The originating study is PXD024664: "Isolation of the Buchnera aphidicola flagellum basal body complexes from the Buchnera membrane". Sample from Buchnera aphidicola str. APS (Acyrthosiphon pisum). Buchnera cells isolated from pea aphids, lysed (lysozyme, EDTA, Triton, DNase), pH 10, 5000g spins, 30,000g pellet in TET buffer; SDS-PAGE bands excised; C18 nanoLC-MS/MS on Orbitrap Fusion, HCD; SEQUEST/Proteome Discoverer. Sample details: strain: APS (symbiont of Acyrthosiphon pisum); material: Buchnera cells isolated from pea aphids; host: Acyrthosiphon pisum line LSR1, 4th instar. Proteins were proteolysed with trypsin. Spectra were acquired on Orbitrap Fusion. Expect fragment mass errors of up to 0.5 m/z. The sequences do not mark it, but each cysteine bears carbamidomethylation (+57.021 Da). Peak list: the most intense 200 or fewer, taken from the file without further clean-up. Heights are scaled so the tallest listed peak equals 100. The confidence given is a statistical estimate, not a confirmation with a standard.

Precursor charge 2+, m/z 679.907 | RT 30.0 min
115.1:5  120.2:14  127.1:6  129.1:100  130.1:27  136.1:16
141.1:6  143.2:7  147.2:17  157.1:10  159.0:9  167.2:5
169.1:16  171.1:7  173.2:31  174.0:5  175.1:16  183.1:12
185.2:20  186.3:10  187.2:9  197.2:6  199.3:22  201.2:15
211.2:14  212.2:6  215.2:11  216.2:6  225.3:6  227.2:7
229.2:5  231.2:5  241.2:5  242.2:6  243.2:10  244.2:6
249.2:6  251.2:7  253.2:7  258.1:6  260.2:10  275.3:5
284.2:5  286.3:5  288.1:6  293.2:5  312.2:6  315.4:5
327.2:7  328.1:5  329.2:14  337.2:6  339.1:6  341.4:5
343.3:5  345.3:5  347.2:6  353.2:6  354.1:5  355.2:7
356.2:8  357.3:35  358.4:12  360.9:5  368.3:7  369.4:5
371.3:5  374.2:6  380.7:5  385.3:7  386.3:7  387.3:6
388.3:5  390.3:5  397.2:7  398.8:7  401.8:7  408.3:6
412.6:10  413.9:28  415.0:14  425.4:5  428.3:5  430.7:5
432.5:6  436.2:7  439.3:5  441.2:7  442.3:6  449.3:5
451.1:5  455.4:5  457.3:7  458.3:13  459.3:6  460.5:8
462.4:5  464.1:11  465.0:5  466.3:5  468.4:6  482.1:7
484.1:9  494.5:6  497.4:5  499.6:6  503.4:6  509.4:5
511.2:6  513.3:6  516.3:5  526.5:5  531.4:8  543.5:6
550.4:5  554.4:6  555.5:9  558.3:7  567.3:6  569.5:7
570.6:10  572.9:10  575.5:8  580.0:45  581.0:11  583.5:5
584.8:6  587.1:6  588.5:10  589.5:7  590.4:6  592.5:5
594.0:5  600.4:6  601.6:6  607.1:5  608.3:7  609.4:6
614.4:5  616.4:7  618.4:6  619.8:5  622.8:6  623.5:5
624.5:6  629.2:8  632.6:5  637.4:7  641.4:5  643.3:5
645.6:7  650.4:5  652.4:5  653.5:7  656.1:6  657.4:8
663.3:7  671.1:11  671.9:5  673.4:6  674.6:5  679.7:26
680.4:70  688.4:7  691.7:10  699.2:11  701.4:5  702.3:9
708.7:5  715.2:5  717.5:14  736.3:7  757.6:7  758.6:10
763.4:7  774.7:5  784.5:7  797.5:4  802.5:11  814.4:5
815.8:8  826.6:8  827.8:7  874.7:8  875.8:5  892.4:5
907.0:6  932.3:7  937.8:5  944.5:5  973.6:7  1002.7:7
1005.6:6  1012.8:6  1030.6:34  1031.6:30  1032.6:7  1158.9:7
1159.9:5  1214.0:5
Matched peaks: y1 (147.2), y2 (260.2), y3 (357.3), y4 (458.3), y6 (702.3), y9 (973.6), y10 (1030.6), y11^2 (580.0), b2 (201.2), b3 (329.2), b7 (657.4), y1-H2O (129.1), y2-NH3 (243.2), y7-H2O (797.5), b2-H2O (183.1), b4-H2O (368.3), b5-H2O (425.4), a2 (173.2), precursor-H2O^2 (671.1), y3 M+1 (358.4)
First choice: SLKGGTLLMTPLK - 0.99
Elemental formula: C61H111N15O17S; Calculated monoisotopic mass: 1357.8003 Da; Share of listed intensity explained: 22%; Cleavages seen: 8 of 12; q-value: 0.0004; Protein match: Flagellar P-ring protein (flgI, P57426); Residues: 121-133; Stretches of unproven order: S1-L2, G5-L7, L8-M9